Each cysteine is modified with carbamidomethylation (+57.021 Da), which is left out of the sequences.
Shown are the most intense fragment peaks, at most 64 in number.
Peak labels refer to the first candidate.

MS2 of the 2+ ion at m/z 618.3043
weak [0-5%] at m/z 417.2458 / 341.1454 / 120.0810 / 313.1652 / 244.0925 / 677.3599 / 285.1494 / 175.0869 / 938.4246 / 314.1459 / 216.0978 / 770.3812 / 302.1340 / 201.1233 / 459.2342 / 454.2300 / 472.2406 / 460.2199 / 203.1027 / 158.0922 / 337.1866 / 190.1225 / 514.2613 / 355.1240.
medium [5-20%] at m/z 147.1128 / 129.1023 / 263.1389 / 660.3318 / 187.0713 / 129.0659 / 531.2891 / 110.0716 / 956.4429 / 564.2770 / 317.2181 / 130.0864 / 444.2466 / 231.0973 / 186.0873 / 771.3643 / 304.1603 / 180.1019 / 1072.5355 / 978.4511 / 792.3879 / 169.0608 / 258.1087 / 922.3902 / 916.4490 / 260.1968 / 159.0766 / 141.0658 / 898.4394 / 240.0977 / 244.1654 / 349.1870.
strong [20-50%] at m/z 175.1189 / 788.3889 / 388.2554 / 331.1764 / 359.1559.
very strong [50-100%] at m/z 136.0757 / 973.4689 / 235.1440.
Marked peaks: {"175.12": "y1", "304.16": "y2", "417.25": "y3", "531.29": "y4", "660.33": "y5", "788.39": "y6", "916.45": "y7", "973.47": "y8", "1072.54": "y9", "263.14": "b2", "158.09": "y1-NH3", "514.26": "y4-NH3", "770.38": "y6-H2O", "771.36": "y6-NH3", "898.44": "y7-H2O", "956.44": "y8-NH3", "235.14": "a2", "186.09": "internal GQ", "216.10": "internal EN-CO", "240.10": "internal QE-H2O", "244.09": "internal EN", "258.11": "internal QE", "314.15": "internal GQQ", "136.08": "Y immonium"}
Peptide: YVGQQENLER (confident)
Modifications: none | Monoisotopic mass: 1234.5942 Da | Precursor error: -0.1 ppm | Bonds covered: 9 of 9 | Termini: one end was not made by the enzyme

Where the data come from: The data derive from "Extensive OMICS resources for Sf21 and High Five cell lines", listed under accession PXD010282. The study's record names Spodoptera frugiperda and Trichoplusia ni. Recorded for this sample: strain: Sf21; material: cells; extract: tryptic peptides, high pH reversed-phase prefractionated; method: MaxQuant Andromeda peak list, HCD FTMS. Proteolytic enzyme: trypsin. Charge deconvolution was applied to those fragments whose charge was readable.